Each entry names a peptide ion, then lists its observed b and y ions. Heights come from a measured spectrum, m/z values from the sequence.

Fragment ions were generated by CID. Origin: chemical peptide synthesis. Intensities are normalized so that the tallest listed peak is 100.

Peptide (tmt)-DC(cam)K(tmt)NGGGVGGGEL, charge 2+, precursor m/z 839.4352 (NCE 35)
345.197 11 b1
432.209 2 y5
505.228 1 b2
531.277 2 y6
545.789 6 b6^2+
574.300 30 b7^2+
623.834 36 b8^2+
652.345 26 b9^2+
667.340 1 y12^2+
680.856 22 b10^2+
702.342 2 y9
709.367 29 b11^2+
773.888 100 b12^2+
816.385 5 y10
862.486 4 b3
976.529 9 b4
1033.550 4 b5
1090.572 5 b6
1147.593 4 b7
1173.642 2 y11
1246.661 4 b8
1333.673 15 y12

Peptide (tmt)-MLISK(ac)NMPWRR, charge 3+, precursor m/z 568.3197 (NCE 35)
175.119 12 y1
307.680 12 y4^2+
331.220 2 y2
361.211 12 b1
373.200 9 y5^2+
422.762 4 b5^2+
430.221 5 y6^2+
474.295 28 b2
479.783 8 b6^2+
515.274 5 y7^2+
517.299 2 y3
545.304 17 b7^2+
558.790 13 y8^2+
587.379 57 b3
614.352 18 y4
615.332 18 y9^2+
671.874 33 y10^2+
674.411 31 b4
686.870 3 b9^2+
745.393 4 y5
764.920 100 b10^2+
844.516 16 b5
859.436 2 y6
958.559 26 b6
1089.600 9 b7
1372.732 2 b9

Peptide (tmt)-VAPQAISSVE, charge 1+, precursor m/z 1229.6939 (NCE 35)
400.276 11 b2
497.328 2 b3
605.314 1 y6
625.387 13 b4
696.424 26 b5
809.508 39 b6
830.425 16 y8
896.540 21 b7
901.463 4 y9
983.572 69 b8
1082.641 100 b9

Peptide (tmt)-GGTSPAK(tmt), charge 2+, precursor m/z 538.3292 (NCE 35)
287.192 23 b1
316.202 8 y4^2+
344.213 26 b2
366.726 1 y5^2+
376.276 96 y1
445.261 78 b3
447.313 20 y2
532.293 59 b4
544.366 100 y3
629.346 4 b5
631.398 91 y4
700.383 42 b6
732.445 29 y5
789.467 36 y6

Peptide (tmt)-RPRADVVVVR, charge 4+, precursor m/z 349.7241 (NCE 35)
175.119 2 y1
193.639 1 b1^2+
274.187 5 y2
275.835 100 b5^3+
308.857 7 b6^3+
320.216 1 b3^2+
341.880 6 b7^3+
343.713 1 y6^2+
373.256 10 y3
374.903 2 b8^3+
413.248 5 b5^2+
462.782 5 b6^2+
472.324 3 y4
505.809 2 y9^2+
512.317 5 b7^2+
561.851 2 b8^2+
571.393 13 y5

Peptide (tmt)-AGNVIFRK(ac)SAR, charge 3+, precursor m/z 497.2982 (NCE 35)
175.119 16 y1
246.156 3 y2
301.207 5 b1
330.201 3 y5^2+
333.188 10 y3
358.229 4 b2
403.735 6 y6^2+
460.277 4 y7^2+
472.272 58 b3
503.294 23 y4
509.811 4 y8^2+
566.833 2 y9^2+
571.340 99 b4
579.353 7 b8^2+
595.344 22 y10^2+
622.869 34 b9^2+
658.388 100 b10^2+
659.395 23 y5
684.424 28 b5
806.463 2 y6
831.493 5 b6
987.594 3 b7

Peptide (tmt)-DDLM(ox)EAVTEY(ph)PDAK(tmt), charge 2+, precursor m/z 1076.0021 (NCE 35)
345.197 10 b1
376.276 100 y1
447.313 78 y2
460.224 25 b2
562.340 8 y3
573.308 19 b3
616.294 25 y8^2+
659.393 45 y4
716.334 14 y10^2+
720.344 7 b4
789.852 2 y11^2+
846.394 13 y12^2+
849.386 20 b5
902.422 45 y5
903.907 20 y13^2+
920.423 41 b6
1019.492 70 b7
1031.465 37 y6
1120.539 14 b8
1132.512 57 y7
1231.581 25 y8
1249.582 31 b9
1302.618 19 y9
1431.661 4 y10
1492.612 15 b10
1578.696 5 y11
1691.780 10 y12
1704.691 37 b12
1775.728 7 b13
1806.807 6 y13

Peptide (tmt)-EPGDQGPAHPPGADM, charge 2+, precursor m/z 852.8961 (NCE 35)
359.213 12 b1
456.266 6 b2
490.197 10 y5
559.775 5 b9^2+
587.249 100 y6
608.301 3 b10^2+
625.267 1 y13^2+
628.314 38 b4
673.793 2 y14^2+
685.339 4 b12^2+
720.857 7 b13^2+
724.308 5 y7
756.373 7 b5
778.371 35 b14^2+
795.345 2 y8
813.394 7 b6
892.398 3 y9
910.447 1 b7
949.420 3 y10
981.484 12 b8
1077.478 6 y11
1118.543 80 b9
1215.596 2 b10
1346.579 12 y14

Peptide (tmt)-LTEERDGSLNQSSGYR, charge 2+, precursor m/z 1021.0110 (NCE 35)
343.254 3 b1
395.204 1 y3
444.302 3 b2
482.236 2 y4
569.268 2 y5
573.345 12 b3
615.830 1 b9^2+
670.321 5 y12^2+
672.852 1 b10^2+
697.326 4 y6
702.387 16 b4
734.842 15 y13^2+
736.881 5 b11^2+
780.397 3 b12^2+
799.364 1 y14^2+
811.369 6 y7
823.913 3 b13^2+
849.888 3 y15^2+
852.424 4 b14^2+
858.488 7 b5
924.453 4 y8
933.955 12 b15^2+
973.515 76 b6
1011.485 85 y9
1030.537 1 b7
1068.507 100 y10
1117.569 2 b8
1183.534 11 y11
1230.653 3 b9
1339.635 7 y12
1344.696 4 b10
1468.677 4 y13
1472.754 3 b11
1559.786 1 b12
1646.818 1 b13
1703.840 3 b14
1866.903 8 b15

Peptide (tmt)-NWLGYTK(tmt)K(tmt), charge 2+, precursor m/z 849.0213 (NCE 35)
344.213 29 b1
376.276 34 y1
499.326 3 y4^2+
527.837 13 y5^2+
530.292 42 b2
584.379 5 y6^2+
643.377 45 b3
661.387 18 b7^2+
677.418 32 y7^2+
700.398 21 b4
733.534 26 y2
834.581 39 y3
863.461 21 b5
964.509 16 b6
997.645 24 y4
1054.666 100 y5
1167.750 55 y6
1321.767 21 b7
1353.829 26 y7

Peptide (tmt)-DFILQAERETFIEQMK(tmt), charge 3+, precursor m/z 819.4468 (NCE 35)
345.197 33 b1
376.276 37 y1
492.266 26 b2
507.316 23 y2
601.840 21 b8^2+
605.350 37 b3
627.834 2 y8^2+
635.375 46 y3
666.361 12 b9^2+
705.884 39 y9^2+
716.885 11 b10^2+
718.434 37 b4
764.417 51 y4
770.406 11 y10^2+
790.420 18 b11^2+
805.924 16 y11^2+
846.492 54 b5
869.953 14 y12^2+
877.501 30 y5
911.483 82 b13^2+
917.529 25 b6
926.495 54 y13^2+
975.512 60 b14^2+
983.037 32 y14^2+
1024.570 19 y6
1041.032 28 b15^2+
1046.572 30 b7
1056.572 100 y15^2+
1125.618 18 y7
1202.673 2 b8
1254.660 12 y8
1331.716 2 b9
1432.763 4 b10
1579.832 4 b11
1692.916 5 b12
1821.958 4 b13

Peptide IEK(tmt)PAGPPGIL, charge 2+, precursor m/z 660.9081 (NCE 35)
399.260 2 y4
461.782 2 b7^2+
496.313 14 y5
510.308 2 b8^2+
538.819 16 b9^2+
539.845 10 y9^2+
553.334 5 y6
595.361 100 b10^2+
600.392 17 b3
604.366 9 y10^2+
624.372 4 y7
721.424 16 y8
768.482 6 b5
825.503 14 b6
922.556 2 b7

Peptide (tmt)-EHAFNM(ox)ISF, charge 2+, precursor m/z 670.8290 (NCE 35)
253.118 1 y2
359.213 1 b1
414.714 12 b5^2+
488.231 100 b6^2+
496.272 5 b2
513.238 5 y4
544.773 61 b7^2+
567.309 7 b3
588.289 60 b8^2+
627.281 3 y5
714.377 11 b4
774.349 1 y6
828.420 6 b5
845.386 2 y7
975.456 5 b6
1088.540 2 b7